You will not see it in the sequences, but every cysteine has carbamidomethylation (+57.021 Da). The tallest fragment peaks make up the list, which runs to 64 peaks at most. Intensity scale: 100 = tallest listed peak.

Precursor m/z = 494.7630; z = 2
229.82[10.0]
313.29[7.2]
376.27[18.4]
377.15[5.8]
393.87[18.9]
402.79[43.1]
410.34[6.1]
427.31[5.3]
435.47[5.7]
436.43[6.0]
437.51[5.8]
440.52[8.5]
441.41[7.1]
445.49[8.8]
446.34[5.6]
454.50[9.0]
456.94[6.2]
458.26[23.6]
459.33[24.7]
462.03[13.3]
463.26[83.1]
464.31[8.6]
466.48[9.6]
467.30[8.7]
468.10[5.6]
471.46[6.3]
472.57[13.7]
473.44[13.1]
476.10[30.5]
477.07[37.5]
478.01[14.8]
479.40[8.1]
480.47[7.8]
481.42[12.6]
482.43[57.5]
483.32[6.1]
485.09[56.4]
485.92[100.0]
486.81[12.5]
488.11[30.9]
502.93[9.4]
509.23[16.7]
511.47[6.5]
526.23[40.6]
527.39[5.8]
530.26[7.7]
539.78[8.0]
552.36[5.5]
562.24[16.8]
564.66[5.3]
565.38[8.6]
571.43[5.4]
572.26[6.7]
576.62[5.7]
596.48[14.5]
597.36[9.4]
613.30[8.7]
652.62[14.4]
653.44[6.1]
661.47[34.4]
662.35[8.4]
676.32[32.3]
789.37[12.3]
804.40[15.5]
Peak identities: 376.27 = y4, 463.26 = y5 +S, 562.24 = y6 +V, 676.32 = y7 +N, 804.40 = y8 +Q, 402.79 = y8 2+, 459.33 = y9 2+ +L, 313.29 = b3 +ALQ, 427.31 = b4 +N, 526.23 = b5 +V, 613.30 = b6 +S, 410.34 = b4-NH3, 509.23 = b5-NH3, 485.92 = precursor-H2O 2+, 377.15 = y4 M+1, 464.31 = y5 M+1, 527.39 = b5 M+1
Candidate sequences:
- ALQNVSGGSR, 99%
Modified residues: none
Matched intensity: 41%
Backbone bonds with an ion: 6 of 9
Residues the ladder does not order: G7-R10

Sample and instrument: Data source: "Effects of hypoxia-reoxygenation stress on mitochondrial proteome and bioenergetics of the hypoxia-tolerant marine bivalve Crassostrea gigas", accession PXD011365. organism=Magallana gigas. Sample conditions: material: gill mitochondria; extract: phosphoprotein-enriched mitochondrial proteins. Protein cleavage by trypsin. Fragment masses are of low resolution, good to about 0.5 m/z.